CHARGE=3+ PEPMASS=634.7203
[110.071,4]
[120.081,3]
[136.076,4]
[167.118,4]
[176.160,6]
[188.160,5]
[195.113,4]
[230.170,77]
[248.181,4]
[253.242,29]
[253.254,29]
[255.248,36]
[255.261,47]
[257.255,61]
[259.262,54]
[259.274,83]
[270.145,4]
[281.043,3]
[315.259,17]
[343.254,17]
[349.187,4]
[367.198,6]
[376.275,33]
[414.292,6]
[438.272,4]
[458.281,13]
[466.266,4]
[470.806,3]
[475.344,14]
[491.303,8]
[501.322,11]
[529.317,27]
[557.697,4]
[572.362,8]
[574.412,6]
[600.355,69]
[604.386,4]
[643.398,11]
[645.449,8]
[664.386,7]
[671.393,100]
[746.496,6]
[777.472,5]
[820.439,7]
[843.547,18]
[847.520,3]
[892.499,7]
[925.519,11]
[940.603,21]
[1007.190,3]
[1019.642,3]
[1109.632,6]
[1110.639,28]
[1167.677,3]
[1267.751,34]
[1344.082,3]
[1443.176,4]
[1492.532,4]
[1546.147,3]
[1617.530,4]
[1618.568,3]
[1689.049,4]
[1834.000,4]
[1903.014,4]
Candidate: (tmt)-LDAAAPPPPPTAVVK(tmt) (prob. 75%)
Measured neutral mass: 1901.139 Da
Peaks accounted for:
- b5, 671.393
- tag ion, 230.170
- b4, 600.355
- y1, 376.275
- b3, 529.317
- y7, 940.603
- y6, 843.547
- a1, 315.259
- b1, 343.254
- y2, 475.344
- b2, 458.281
- a5, 643.398
- a3, 501.322
- y4, 645.449
- a4, 572.362
- int(PPTA), 367.198
- y5, 746.496
- y3, 574.412
- int(PTA), 270.145
- int(PPTAV), 466.266
- y8-H2O, 1019.642
- y7++, 470.806

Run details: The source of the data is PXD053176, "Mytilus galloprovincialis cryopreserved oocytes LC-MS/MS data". Material from Mytilus galloprovincialis was analysed. Conditions of this sample: material: oocytes; multiplexed conditions: seawater control, DMSO 1.5 M, ethylene glycol 1.5 M, each cryoprotectant with flash freezing or monitored slow freezing; fraction: 5. Enzyme used for proteolysis: trypsin. Acquisition was done on LTQ Orbitrap Elite.